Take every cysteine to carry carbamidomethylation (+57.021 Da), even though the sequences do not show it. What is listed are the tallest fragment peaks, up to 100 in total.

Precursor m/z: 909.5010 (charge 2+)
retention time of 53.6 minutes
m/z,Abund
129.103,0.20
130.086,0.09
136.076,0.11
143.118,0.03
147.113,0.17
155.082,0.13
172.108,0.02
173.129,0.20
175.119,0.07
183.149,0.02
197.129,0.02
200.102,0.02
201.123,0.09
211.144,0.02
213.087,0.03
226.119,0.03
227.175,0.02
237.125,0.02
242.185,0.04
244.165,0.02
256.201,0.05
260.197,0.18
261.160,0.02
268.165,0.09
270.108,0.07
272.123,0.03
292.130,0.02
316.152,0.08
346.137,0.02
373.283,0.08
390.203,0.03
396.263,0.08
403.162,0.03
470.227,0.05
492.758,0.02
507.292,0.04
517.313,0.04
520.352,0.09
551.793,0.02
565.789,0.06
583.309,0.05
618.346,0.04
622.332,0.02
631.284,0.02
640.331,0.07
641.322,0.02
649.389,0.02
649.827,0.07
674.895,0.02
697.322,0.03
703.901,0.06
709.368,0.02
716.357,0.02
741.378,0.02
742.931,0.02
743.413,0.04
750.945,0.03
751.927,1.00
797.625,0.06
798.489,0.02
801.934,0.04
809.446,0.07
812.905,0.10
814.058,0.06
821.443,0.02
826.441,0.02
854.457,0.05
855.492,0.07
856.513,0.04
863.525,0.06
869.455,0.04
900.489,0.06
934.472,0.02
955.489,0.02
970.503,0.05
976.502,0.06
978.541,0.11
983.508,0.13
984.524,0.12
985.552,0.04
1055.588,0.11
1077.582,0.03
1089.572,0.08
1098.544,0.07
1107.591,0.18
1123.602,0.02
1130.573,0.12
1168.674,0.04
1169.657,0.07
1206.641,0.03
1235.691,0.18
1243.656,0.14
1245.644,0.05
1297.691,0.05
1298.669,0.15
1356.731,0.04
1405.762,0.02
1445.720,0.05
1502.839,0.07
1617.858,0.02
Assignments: 147.113 (y1 +K), 260.197 (y2 +I), 373.283 (y3 +L), 520.352 (y4 +F), 649.389 (y5 +Q(deam)), 863.525 (y7 +TL), 978.541 (y8 +D), 1107.591 (y9 +E), 1235.691 (y10 +K), 618.346 (y10^2), 674.895 (y11^2 +L), 1502.839 (y13 +PG), 751.927 (y13^2), 1617.858 (y14 +D), 809.446 (y14^2), 201.123 (b2 +SI), 316.152 (b3 +D), 470.227 (b5 +PG), 583.309 (b6 +L), 955.489 (b9 +KED), 1298.669 (b12 +TLQ(deam)), 649.827 (b12^2), 1445.720 (b13 +F), 129.103 (y1-H2O), 130.086 (y1-NH3), 242.185 (y2-H2O), 1089.572 (y9-H2O), 742.931 (y13-H2O^2), 743.413 (y13-NH3^2), 641.322 (b12-NH3^2), 173.129 (a2), 900.489 (precursor-H2O^2), 155.082 (int(PG)), 213.087 (int(DP)), 227.175 (int(LI)), 261.160 (int(FL)), 268.165 (int(PGL)), 270.108 (int(DPG)), 390.203 (int(LQ(deam)F)), 396.263 (int(PGLK)), 640.331 (int(PGLKED))
Rank 1: SIDPGLKEDTLQ(deam)FLIK
Confidence: high
Runners-up: none
Modifications: deamidation on Q12 | Chemical formula: C83H136N18O27 | Calculated mass: 1816.9822 Da | Precursor error: +2.9 ppm | Matched intensity: 61% | Bonds covered: 12 of 15 | Species: Homo sapiens | Observed mass: 1816.987 Da

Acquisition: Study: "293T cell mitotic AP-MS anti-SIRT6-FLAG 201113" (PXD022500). The material is from Homo sapiens. The sample: strain: HEK293T; material: cells; treatment: paclitaxel (mitotic arrest); time: mitosis; medium: DMEM with 10% fetal bovine serum; extract: anti-FLAG immunoprecipitation, in-gel digest. Proteins were proteolysed with trypsin. MS instrument: Q Exactive HF | fragmentation: HCD.